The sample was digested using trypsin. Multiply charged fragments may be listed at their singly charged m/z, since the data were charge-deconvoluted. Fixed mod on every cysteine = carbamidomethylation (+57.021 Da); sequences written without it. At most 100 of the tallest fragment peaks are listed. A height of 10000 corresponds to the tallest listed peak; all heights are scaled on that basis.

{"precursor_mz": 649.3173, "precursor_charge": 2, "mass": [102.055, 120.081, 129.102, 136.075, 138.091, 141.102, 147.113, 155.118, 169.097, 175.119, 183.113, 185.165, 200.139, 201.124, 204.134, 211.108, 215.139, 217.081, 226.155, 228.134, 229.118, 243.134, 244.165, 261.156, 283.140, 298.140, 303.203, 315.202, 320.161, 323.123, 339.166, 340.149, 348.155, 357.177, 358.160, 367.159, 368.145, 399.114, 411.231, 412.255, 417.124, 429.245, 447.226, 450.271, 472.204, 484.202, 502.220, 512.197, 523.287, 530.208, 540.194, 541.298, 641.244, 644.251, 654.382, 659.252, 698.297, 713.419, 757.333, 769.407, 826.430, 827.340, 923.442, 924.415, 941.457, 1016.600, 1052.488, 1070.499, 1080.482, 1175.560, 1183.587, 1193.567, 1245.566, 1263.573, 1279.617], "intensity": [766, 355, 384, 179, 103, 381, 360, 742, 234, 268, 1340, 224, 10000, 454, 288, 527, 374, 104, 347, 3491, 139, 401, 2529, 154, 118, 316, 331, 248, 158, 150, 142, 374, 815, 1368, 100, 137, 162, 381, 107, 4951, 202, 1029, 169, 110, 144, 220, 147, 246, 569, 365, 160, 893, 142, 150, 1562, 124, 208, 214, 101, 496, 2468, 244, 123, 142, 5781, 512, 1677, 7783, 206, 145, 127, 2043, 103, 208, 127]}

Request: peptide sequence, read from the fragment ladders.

At charge 2+, a precursor m/z of 649.3173 gives a neutral mass of 1296.620 Da.

y series | from C-terminus | start H2O + H+ (19.018):
y1 147.113: +128.095 = K
y2 244.165: +97.052 = P
y3 315.202: +71.037 = A
y4 412.255: +97.053 = P
y5 541.298: +129.043 = E
y6 654.382: +113.084 = L/I
y7 769.407: +115.025 = D
y8 826.430: +57.023 = G
y9 941.457: +115.027 = D
y10 1070.499: +129.042 = E
y11 1183.587: +113.088 = L/I
From the last y ion up to MH+: 114.04 = N

The b series goes from the N-terminus, and its starting value is a proton (1.007):
b2 228.134: +227.127 = a mass that would fit A + R, or L/I + N, or Q + V
b3 357.177: +129.043 = E
b4 472.204: +115.027 = D
b6 644.251: +172.047 = a mass that would fit D + G
b7 757.333: +113.082 = L/I

Match = NLEDGDIEPAPK, mass (calc.) = 1296.620 Da. These steps cannot tell L from I.

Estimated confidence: very high
Annotation:
imm(E)	102.055
y1-H2O	129.102
PA-CO internal	141.102
y1	147.113
PA internal	169.097
a2	200.139
DI-CO internal	201.124
b2-NH3	211.108
LE-CO internal	215.139
y2-H2O	226.155
b2	228.134
DI internal	229.118
LE internal	243.134
y2	244.165
EPA internal	298.140
y3	315.202
b3-H2O	339.166
b3-NH3	340.149
b3	357.177
LED internal	358.160
y4	412.255
EDGD internal	417.124
b4	472.204
b5-NH3	512.197
y5-H2O	523.287
y5	541.298
b6	644.251
y6	654.382
b7	757.333
y7	769.407
y8	826.430
y9-H2O	923.442
y9	941.457
y10-H2O	1052.488
y10	1070.499
y11	1183.587